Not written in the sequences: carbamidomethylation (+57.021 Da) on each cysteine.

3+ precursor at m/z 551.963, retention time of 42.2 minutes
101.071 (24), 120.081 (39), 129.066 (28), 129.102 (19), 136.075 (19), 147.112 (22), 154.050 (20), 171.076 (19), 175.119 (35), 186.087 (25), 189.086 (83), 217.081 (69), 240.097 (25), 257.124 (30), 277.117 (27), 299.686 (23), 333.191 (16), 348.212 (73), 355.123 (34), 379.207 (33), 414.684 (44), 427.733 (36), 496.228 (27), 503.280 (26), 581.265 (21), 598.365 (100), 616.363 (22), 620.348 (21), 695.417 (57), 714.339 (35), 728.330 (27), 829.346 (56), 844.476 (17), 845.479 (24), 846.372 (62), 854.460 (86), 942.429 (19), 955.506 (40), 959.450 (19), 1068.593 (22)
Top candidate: SEAGQLLTPHQAFVR - 99%
PTMs: none
Elemental formula: C73H116N22O22
Calculated mass: 1652.8635 Da
Explained intensity: 36%
Protein match: Dolichyl-diphosphooligosaccharide--protein glycosyltransferase subunit 2 (LOC116290094, A0A6P8HJS3)
Order not shown by the fragments: S1-E2, A3-L6, Q11-V14
Explained peaks: y1 +R 175.119 | y5 620.348 | y6++ +H 379.207 | y7 +P 854.460 | y7++ 427.733 | y8 +T 955.506 | y9 +L 1068.593 | b2 +SE 217.081 | a2 189.086 | int AGQ 257.124 | Q immonium 101.071 | F immonium 120.081

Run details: This sample is of Actinia fragacea origin. The proteins had been digested by trypsin. Tandem mass spectra were obtained on Q Exactive HF.